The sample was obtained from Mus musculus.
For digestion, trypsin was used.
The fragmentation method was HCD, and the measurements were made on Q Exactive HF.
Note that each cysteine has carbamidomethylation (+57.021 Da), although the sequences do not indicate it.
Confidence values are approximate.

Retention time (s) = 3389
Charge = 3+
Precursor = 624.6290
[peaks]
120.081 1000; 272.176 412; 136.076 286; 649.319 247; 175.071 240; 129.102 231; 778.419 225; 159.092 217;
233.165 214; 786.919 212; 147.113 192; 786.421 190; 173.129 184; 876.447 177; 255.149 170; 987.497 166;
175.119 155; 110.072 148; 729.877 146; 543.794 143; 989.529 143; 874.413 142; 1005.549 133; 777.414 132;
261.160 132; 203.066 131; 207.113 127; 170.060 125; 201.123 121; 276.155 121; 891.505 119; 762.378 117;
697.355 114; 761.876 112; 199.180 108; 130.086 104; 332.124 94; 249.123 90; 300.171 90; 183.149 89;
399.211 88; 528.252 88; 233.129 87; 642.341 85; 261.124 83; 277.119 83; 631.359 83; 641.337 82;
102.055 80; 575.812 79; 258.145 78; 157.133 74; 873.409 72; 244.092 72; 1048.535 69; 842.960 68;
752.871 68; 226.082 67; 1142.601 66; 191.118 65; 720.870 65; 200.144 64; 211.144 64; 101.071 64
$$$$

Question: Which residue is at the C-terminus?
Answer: Lysine (K).

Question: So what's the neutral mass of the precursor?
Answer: Subtract 1.00728 from the m/z and multiply the result by 3: 1870.865 Da.

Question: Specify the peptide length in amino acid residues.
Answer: Peptide length = 15 residues.

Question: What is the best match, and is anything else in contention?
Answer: DSFENELM[Oxidation]IKPFEEK (99%)

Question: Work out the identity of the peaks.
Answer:
102.055	imm E
120.081	imm F
129.102	y(1)-H2O
130.086	y(1)-NH3
147.113	y(1)
175.071	a(2)
203.066	b(2)
258.145	y(2)-H2O
276.155	y(2)
332.124	b(3)-H2O
575.812	y(9)++
649.319	y(5)
697.355	y(11)++
729.877	y(12)-CH4SO++
752.871	y(12)-H2O++
761.876	y(12)++
762.378	y(12)++ iso1
777.414	y(6)
Probable co-eluting peptide: WILSQTHNIFTQAGVR (3+), giving y(1) 175.119, b(2) 300.171, y(7) 778.419, y(8) 891.505, y(9) 1005.549, y(10) 1142.601